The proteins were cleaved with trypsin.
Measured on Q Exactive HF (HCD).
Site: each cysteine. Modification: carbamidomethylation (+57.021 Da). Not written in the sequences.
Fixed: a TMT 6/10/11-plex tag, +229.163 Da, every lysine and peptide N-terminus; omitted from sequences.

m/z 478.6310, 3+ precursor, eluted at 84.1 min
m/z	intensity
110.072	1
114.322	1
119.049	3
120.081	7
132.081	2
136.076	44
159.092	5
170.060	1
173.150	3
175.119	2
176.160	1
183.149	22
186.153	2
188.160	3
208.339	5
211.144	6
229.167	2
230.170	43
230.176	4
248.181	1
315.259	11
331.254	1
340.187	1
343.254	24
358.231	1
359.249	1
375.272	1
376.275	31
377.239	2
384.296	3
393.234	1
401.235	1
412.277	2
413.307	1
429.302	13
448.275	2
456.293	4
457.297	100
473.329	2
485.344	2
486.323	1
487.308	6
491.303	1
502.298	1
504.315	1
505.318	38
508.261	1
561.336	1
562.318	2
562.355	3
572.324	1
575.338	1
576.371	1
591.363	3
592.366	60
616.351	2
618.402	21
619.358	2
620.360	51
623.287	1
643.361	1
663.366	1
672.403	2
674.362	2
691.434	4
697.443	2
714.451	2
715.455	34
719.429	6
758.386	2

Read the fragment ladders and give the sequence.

Since the precursor at m/z 478.6310 has charge 3+, its neutral mass is 1432.871 Da.

Here is the y series, read from the C-terminus and starting from water plus a proton (19.018):
y1 376.275: +357.257 = K(+229.16)
y2 505.318: +129.043 = E
y3 618.402: +113.084 = L/I
y4 715.455: +97.053 = P
The whole peptide (MH+) lies 718.42 above the last y ion, matching a gap that this step does not resolve

Stepping through the b ions from the N-terminus, beginning from a proton (1.007):
b1 343.254: +342.247 = L/I with the terminal +229.16
b2 457.297: +114.043 = N
b3 620.360: +163.063 = Y
b4 719.429: +99.069 = V

The peptide in the match is LNYVPLEK, at 1432.870 Da by calculation. These steps cannot tell L from I.

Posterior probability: 99%
Matched peaks: {"136.076": "imm. Y", "183.149": "PL-CO internal", "211.144": "PL internal", "230.170": "whole tag", "315.259": "a1", "340.187": "PLE internal", "343.254": "b1", "358.231": "y4++", "359.249": "y1-NH3", "376.275": "y1", "429.302": "a2", "457.297": "b2", "487.308": "y2-H2O", "505.318": "y2", "592.366": "a3", "618.402": "y3", "620.360": "b3", "691.434": "a4", "697.443": "y4-H2O", "715.455": "y4", "719.429": "b4"}